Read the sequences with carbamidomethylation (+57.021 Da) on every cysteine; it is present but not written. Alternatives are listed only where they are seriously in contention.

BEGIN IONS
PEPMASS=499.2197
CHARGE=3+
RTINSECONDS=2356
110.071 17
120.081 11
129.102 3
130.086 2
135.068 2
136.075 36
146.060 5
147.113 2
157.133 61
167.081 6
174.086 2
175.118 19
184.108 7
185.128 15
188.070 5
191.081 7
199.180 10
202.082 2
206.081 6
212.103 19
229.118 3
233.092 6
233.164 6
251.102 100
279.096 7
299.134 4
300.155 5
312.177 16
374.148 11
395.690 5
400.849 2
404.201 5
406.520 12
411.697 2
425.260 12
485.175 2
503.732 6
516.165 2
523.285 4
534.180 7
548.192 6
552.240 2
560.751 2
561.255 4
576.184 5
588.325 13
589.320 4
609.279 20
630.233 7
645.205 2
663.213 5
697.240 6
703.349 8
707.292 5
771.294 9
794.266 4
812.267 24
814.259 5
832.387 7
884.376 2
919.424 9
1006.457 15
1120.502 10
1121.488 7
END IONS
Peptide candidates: {"DYPNSSEDYIHR": "99%"}
Modifications: none | Calculated monoisotopic mass: 1494.6375 Da | Matched intensity: 55% | Bonds covered: 10 of 11 | Source protein: Probable ATP-dependent RNA helicase DDX5 (DDX5, P17844) | Protein positions: 417-428 | Organism: Homo sapiens | Stretches of unproven order: D1-Y2
Fragment ions: 110.071: imm H; 136.075: imm Y; 174.086: internal-NS-28; 175.118: y1; 184.108: internal-PN-28; 202.082: internal-NS; 212.103: internal-PN; 251.102: a2; 279.096: b2; 299.134: internal-PNS; 312.177: y2; 406.520: y10^3; 425.260: y3; 503.732: y8^2; 552.240: y9-17^2; 560.751: y9^2; 588.325: y4; 609.279: y10^2; 630.233: internal-PNSSED; 703.349: y5; 832.387: y6; 919.424: y7; 1006.457: y8; 1120.502: y9

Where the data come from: The biological source of the sample is Homo sapiens. Recorded for this sample: strain: K562; treatment: none (nuclear proteome); extract: nuclear extract, FASP digest; method: label-free, SAX fractionation; fraction: SAX pH 6. Fragmentation | HCD.